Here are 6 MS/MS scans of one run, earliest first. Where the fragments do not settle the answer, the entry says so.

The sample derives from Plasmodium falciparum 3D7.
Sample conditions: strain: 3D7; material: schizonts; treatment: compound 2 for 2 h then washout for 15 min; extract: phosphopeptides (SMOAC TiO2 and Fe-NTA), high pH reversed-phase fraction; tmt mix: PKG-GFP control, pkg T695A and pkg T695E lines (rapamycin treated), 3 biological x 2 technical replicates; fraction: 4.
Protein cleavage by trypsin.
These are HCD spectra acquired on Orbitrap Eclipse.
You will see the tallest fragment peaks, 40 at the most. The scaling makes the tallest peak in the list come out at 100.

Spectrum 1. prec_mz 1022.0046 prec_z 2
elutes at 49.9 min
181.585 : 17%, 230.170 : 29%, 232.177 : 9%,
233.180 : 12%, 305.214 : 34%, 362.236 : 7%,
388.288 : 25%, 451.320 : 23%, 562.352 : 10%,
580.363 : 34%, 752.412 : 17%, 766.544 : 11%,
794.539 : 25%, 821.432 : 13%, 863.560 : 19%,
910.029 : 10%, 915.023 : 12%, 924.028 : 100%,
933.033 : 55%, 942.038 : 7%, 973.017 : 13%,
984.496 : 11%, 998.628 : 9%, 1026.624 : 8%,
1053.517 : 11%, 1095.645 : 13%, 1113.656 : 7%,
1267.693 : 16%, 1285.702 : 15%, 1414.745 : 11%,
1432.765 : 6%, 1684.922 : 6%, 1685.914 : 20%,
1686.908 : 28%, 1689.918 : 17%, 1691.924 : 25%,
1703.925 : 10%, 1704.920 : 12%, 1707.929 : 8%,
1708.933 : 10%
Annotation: {"305.214": "whole tag", "580.363": "y2", "794.539": "b2", "451.320": "y1", "863.560": "b3-H3PO4", "752.412": "y4", "973.017": "prec-H3PO4++", "821.432": "y5-H3PO4", "984.496": "y6-H3PO4", "766.544": "a2", "562.352": "y2-H2O", "1026.624": "b4-H3PO4", "362.236": "b1"}
Candidate peptides:
* [+304.2071]-GK[+304.2071]S[+79.9663]YS[+79.9663]GDEK[+304.2071] (confidence 99%)

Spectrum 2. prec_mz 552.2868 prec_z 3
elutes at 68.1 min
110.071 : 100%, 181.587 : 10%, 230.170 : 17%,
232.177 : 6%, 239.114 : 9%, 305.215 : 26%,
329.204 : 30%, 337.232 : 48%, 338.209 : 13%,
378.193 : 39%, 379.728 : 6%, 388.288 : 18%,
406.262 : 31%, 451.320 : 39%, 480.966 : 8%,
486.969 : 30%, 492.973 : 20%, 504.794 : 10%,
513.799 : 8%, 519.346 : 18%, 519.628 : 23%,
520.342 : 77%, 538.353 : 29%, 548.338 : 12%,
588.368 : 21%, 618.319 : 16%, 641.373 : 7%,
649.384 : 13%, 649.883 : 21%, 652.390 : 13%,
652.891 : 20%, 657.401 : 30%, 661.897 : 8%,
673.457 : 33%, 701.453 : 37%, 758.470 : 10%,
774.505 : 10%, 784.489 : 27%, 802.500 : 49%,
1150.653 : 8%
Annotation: {"110.071": "H immonium", "520.342": "y2-H3PO4", "802.500": "b5-H3PO4", "451.320": "y1", "378.193": "y3++", "701.453": "b4-H3PO4", "406.262": "b1", "329.204": "y3-H3PO4++", "657.401": "y3-H3PO4", "305.215": "whole tag", "519.628": "prec-H3PO4+++", "588.368": "b3-H3PO4", "519.346": "b2", "618.319": "y2", "239.114": "internal TH", "379.728": "y4-H3PO4++"}
Candidate peptides:
* [+304.2071]-TLS[+79.9663]LTHS[+79.9663]K[+304.2071] (confidence 99%)

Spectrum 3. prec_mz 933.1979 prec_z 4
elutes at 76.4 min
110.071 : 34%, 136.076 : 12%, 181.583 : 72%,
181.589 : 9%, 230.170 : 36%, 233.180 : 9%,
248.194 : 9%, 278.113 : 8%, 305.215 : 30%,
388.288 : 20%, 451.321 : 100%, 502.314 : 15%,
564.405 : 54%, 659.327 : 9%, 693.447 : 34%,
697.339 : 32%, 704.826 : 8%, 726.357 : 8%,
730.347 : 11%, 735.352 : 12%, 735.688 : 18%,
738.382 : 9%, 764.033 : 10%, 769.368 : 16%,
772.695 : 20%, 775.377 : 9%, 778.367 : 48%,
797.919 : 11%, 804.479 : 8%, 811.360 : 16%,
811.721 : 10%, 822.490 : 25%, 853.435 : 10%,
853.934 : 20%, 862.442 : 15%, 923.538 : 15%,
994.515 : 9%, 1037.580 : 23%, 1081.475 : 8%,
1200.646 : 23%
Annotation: {"451.321": "y1", "564.405": "y2", "778.367": "b7-H2O++", "693.447": "y3", "110.071": "H immonium", "305.215": "whole tag", "822.490": "y4", "1037.580": "y6", "1200.646": "y7", "862.442": "b9-H3PO4++", "502.314": "b3++", "923.538": "y5", "136.076": "Y immonium", "738.382": "b7-H3PO4++", "804.479": "y4-H2O", "278.113": "internal YN"}
Candidate peptides:
* [+304.2071]-K[+304.2071]EHS[+79.9663]NEC[+57.0215]FTHNDNEVYNTEELK[+304.2071] (confidence 85%)
* [+304.2071]-K[+304.2071]EHSNEC[+57.0215]FT[+79.9663]HNDNEVYNTEELK[+304.2071] (confidence 5%)
Localization is not certain.

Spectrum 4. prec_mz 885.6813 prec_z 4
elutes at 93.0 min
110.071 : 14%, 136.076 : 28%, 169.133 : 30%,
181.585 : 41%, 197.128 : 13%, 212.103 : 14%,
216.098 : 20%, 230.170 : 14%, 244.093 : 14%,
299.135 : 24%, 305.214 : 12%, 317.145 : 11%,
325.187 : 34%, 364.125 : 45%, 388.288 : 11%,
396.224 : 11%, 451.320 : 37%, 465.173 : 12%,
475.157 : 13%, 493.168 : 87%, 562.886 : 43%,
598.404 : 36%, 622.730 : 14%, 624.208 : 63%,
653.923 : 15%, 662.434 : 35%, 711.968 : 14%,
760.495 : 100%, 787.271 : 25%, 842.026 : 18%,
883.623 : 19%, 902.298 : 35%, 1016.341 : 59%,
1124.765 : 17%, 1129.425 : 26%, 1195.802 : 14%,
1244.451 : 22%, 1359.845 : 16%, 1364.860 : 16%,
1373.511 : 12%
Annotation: {"760.495": "y9++", "493.168": "b4-H3PO4", "624.208": "b5-H3PO4", "1016.341": "b8-H3PO4", "364.125": "b3-H3PO4", "562.886": "y5++", "451.320": "y1", "598.404": "y6++", "662.434": "y7++", "902.298": "b7-H3PO4", "325.187": "internal PVQ", "169.133": "internal PV-CO", "136.076": "Y immonium", "1129.425": "b9-H3PO4", "787.271": "b6-H3PO4", "299.135": "internal SQT-H2O", "1244.451": "b10-H3PO4", "216.098": "internal SQ", "883.623": "y2", "842.026": "y10++", "1124.765": "y5", "653.923": "y7-NH3++", "110.071": "H immonium", "711.968": "y8++", "622.730": "b10-H3PO4++", "244.093": "internal DAG", "1195.802": "y6", "197.128": "internal PV", "305.214": "whole tag", "317.145": "internal SQT", "396.224": "internal PVQA"}
Candidate peptides:
* [+42.0106]-S[+79.9663]DHEMYDNIDAGASQTYPVQAGAIK[+304.2071]K[+304.2071] (confidence 99%)

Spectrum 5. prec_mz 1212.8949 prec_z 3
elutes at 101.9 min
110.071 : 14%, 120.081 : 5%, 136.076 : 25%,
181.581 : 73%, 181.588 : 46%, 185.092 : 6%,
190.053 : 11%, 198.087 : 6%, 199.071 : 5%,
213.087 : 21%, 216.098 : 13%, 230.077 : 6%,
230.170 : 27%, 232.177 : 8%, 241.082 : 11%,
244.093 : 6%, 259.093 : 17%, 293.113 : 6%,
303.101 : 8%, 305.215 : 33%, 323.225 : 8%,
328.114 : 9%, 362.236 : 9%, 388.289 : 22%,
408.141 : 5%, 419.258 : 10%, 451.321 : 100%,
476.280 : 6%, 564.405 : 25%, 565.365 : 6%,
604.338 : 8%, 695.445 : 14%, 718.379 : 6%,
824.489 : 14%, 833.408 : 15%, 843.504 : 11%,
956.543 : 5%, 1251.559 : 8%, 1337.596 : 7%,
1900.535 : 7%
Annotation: {"451.321": "y1", "305.215": "whole tag", "136.076": "Y immonium", "564.405": "y2", "833.408": "b5", "824.489": "y4", "695.445": "y3", "362.236": "b1", "604.338": "b3", "1337.596": "b10", "476.280": "b2", "718.379": "b4"}
Candidate peptides:
* [+304.2071]-GNQNDSTNDSIYNTSSNNSS[+79.9663]NTLEMLK[+304.2071] (confidence 15%)
* [+304.2071]-GNQNDSTNDSIYNTSSNNS[+79.9663]SNTLEMLK[+304.2071] (confidence 15%)
* [+304.2071]-GNQNDSTNDSIYNTS[+79.9663]SNNSSNTLEMLK[+304.2071] (confidence 10%)
* [+304.2071]-GNQNDSTNDSIYNTSSNNSSNT[+79.9663]LEMLK[+304.2071] (confidence 10%)
* something unlisted (confidence 50%)
Localization is not certain.

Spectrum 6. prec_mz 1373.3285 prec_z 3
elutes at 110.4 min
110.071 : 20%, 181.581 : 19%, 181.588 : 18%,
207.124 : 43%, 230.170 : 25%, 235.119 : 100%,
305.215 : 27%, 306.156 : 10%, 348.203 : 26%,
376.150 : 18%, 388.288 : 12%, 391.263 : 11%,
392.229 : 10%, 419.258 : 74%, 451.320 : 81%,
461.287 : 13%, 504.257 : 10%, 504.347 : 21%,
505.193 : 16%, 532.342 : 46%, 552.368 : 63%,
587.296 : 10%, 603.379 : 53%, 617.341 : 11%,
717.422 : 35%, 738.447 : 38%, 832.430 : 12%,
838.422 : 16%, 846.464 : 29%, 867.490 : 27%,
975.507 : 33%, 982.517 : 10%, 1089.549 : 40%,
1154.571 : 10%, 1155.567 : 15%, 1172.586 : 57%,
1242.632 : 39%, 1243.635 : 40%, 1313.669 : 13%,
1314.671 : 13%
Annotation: {"235.119": "internal PH", "451.320": "y1", "419.258": "b1", "552.368": "y2", "1172.586": "b8-H3PO4", "603.379": "b3", "532.342": "b2", "207.124": "internal PH-CO", "1089.549": "b7", "1243.635": "y7 M+1", "1242.632": "y7", "738.447": "y3", "717.422": "b4", "975.507": "b6", "846.464": "b5", "867.490": "y4", "305.215": "whole tag", "348.203": "internal PHL", "504.347": "a2", "110.071": "H immonium", "376.150": "internal PYD", "838.422": "b13-H3PO4++", "505.193": "internal PYDE", "1314.671": "y8 M+1", "461.287": "internal PHLI", "1313.669": "y8", "391.263": "a1", "617.341": "internal PTAPHL", "306.156": "internal APH", "982.517": "y5", "504.257": "internal PTAPH"}
Candidate peptides:
* [+304.2071]-NLANEENT[+79.9663]PTAPHLIENQYAAEAPYDEWTK[+304.2071] (confidence 85%)
* [+304.2071]-NLANEENTPT[+79.9663]APHLIENQYAAEAPYDEWTK[+304.2071] (confidence 10%)
Localization is not certain.